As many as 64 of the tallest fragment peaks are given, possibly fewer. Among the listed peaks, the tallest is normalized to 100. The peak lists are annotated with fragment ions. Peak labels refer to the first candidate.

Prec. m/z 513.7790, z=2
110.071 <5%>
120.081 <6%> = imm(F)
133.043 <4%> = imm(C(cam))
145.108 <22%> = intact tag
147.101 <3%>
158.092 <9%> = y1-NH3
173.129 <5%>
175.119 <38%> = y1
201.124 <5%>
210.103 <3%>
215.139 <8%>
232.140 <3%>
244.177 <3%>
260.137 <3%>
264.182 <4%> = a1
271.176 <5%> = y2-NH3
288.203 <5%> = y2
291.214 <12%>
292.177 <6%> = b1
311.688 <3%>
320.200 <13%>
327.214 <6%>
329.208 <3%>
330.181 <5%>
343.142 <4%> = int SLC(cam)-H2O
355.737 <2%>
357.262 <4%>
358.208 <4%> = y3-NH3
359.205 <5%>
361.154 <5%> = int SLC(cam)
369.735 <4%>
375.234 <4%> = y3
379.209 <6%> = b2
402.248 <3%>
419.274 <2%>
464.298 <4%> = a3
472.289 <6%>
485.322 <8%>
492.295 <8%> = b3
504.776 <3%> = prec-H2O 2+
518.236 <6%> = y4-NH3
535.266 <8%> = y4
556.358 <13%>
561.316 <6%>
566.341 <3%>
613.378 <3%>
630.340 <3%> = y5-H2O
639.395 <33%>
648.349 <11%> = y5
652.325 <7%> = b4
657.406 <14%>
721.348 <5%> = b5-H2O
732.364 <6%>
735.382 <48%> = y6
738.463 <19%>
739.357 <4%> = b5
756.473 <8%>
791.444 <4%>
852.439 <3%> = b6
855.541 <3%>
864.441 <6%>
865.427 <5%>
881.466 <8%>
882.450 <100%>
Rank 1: (itraq4)-FSLC(cam)SIR (confidence 99%)
Modified residues: an iTRAQ 4-plex tag on the N-terminus and carbamidomethylation on C4 | Formula: C42[13C]3H75N12[15N]O12S | Monoisotopic mass: 1025.5450 Da | Error: -1.5 ppm | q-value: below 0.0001 | Stretches of unproven order: none

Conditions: The analysed material came from Mus musculus. Experimental condition: material: sperm; itraq mix: Cmtm4 knockout and wild type. The proteins underwent trypsin digestion. For these measurements the instrument was Q Exactive.